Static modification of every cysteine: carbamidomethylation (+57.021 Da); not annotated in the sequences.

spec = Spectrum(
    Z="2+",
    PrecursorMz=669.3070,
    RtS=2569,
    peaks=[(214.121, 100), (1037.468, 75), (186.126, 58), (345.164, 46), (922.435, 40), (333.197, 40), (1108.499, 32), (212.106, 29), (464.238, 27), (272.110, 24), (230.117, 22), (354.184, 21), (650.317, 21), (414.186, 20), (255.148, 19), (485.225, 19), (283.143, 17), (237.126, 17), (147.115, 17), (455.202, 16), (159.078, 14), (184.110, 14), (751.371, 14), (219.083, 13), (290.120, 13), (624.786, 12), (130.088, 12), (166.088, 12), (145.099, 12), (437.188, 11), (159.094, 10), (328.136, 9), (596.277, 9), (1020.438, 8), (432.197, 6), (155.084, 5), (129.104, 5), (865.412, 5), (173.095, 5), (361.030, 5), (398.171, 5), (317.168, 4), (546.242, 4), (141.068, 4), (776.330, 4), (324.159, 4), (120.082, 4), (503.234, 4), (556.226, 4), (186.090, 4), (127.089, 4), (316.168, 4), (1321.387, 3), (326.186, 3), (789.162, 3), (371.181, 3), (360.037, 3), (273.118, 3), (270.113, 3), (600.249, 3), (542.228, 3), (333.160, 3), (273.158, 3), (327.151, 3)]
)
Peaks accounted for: 147.12 [y1+]; 333.20 [y2+]; 464.24 [y3+]; 650.32 [y4+]; 751.37 [y5+]; 865.41 [y6+]; 922.44 [y7+]; 1037.47 [y8+]; 1108.50 [y9+]; 230.12 [b3+]; 129.10 [y1-H2O+]; 130.09 [y1-NH3+]; 316.17 [y2-NH3+]; 1020.44 [y8-NH3+]; 546.24 [y9-NH3++]; 596.28 [y10-H2O++]; 624.79 [y11-H2O++]; 212.11 [b3-H2O+]; 283.14 [b4-H2O+]; 398.17 [b5-H2O+]; 141.07 [internal-GT-H2O]; 145.10 [internal-TA-CO]; 155.08 [internal-TA-H2O]; 159.08 [internal-GT]; 173.10 [internal-TA]; 159.09 [imm(W)]
ID: AGTADGNTWMWK
Confidence: confident
Chemical formula: C59H84N16O18S | Precursor mass error: +9.3 ppm | Organism: Homo sapiens | Neutral mass: 1336.599 Da

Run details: organism=Homo sapiens. Spectra were acquired by HCD fragmentation.